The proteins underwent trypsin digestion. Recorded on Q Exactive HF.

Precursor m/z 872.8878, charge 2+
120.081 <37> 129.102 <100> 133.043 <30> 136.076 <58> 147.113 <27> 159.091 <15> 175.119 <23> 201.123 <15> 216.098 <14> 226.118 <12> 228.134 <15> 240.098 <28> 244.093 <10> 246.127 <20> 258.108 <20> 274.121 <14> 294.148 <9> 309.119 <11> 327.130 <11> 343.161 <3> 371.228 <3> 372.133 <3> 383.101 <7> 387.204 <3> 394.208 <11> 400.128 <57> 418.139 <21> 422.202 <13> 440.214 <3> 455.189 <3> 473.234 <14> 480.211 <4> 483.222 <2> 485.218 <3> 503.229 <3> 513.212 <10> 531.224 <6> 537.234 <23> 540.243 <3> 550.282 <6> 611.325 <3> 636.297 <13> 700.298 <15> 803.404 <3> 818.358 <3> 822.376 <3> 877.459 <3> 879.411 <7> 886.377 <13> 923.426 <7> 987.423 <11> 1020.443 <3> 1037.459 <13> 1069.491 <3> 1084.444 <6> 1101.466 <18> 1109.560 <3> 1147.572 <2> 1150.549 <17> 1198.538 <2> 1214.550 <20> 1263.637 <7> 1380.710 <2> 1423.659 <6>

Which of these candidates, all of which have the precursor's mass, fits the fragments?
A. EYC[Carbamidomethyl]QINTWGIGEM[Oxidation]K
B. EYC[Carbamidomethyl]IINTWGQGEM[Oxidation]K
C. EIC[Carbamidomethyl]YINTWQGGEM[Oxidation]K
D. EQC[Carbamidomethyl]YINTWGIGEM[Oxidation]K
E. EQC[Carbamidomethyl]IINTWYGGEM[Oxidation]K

Choice E, EQC[Carbamidomethyl]IINTWYGGEM[Oxidation]K. b and y ions matched to peaks: 3 for A, 3 for B, 4 for C, 5 for D and 12 for E.

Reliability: very strong
Annotation: y1-H2O+ 129.102, C(cam) immonium 133.043, Y immonium 136.076, y1+ 147.113, W immonium 159.091, internal NT 216.098, internal IN 228.134, b2-H2O+ 240.098, internal GGE 244.093, internal C[Carbamidomethyl]I-CO 246.127, b2+ 258.108, internal C[Carbamidomethyl]I 274.121, y2+ 294.148, internal C[Carbamidomethyl]II 387.204, b3-H2O+ 400.128, b3+ 418.139, y5-CH4SO+ 473.234, y4+ 480.211, a4+ 503.229, b4-H2O+ 513.212, b4+ 531.224, y5+ 537.234, y6-CH4SO+ 636.297, y6+ 700.298, y7-CH4SO+ 822.376, y7+ 886.377, y8-CH4SO+ 923.426, y8+ 987.423, y9-NH3+ 1084.444, y9+ 1101.466, y10-CH4SO+ 1150.549, y10+ 1214.550, y11-CH4SO+ 1263.637, y12-CH4SO+ 1423.659